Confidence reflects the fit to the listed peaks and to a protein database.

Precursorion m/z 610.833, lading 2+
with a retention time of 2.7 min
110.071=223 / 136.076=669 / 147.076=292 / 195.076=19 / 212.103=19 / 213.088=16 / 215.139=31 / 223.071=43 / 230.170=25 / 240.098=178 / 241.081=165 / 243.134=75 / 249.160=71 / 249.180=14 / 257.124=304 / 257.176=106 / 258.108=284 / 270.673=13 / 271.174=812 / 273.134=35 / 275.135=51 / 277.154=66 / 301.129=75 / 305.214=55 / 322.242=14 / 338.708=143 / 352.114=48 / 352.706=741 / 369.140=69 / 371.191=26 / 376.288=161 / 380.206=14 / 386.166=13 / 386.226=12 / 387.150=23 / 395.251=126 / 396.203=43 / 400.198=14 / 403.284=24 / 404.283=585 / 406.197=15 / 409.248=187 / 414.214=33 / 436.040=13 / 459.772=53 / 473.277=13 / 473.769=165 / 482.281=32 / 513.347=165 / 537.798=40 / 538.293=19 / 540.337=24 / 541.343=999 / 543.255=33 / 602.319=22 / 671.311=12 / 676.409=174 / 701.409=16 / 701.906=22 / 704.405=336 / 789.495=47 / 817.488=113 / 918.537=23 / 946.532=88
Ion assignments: {"110.071": "immonium H", "136.076": "immonium Y", "147.076": "y1", "215.139": "int LE-28", "243.134": "int LE", "249.160": "int YL-28", "257.124": "y2-18", "258.108": "y2-17", "273.134": "int HY-28", "275.135": "y2", "277.154": "int YL", "301.129": "int HY", "305.214": "cleaved tag", "371.191": "int LEQ", "376.288": "a1", "386.166": "y3-18", "387.150": "y3-17", "404.283": "b1", "406.197": "int YLE", "409.248": "b4^2", "414.214": "int HYL", "473.769": "b5^2", "513.347": "a2", "537.798": "b6^2", "541.343": "b2", "543.255": "int HYLE", "602.319": "p-17^2", "676.409": "a3", "704.405": "b3", "789.495": "a4", "817.488": "b4", "918.537": "a5", "946.532": "b5"}
Proposed sequence: [TMTpro]-VHYLEQQ
Reliability: 0.98
PTMs: a TMTpro tag on the N-terminus | Share of listed intensity explained: 66% | Bond coverage: 6 of 6 | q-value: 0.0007 | Protein match: Neurofilament medium polypeptide (NEFM, P07197) | Neutral mass: 1219.651 Da | Specificity: one end was not made by the enzyme

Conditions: The sample analysed here came from Homo sapiens. Recorded for this sample: run type: fraction series; material: spinal cord tissue; extract: high-pH reversed-phase peptide fraction; fraction: 62. The sample was digested using trypsin. Peptides were fragmented with HCD and the spectra were recorded on Orbitrap Astral.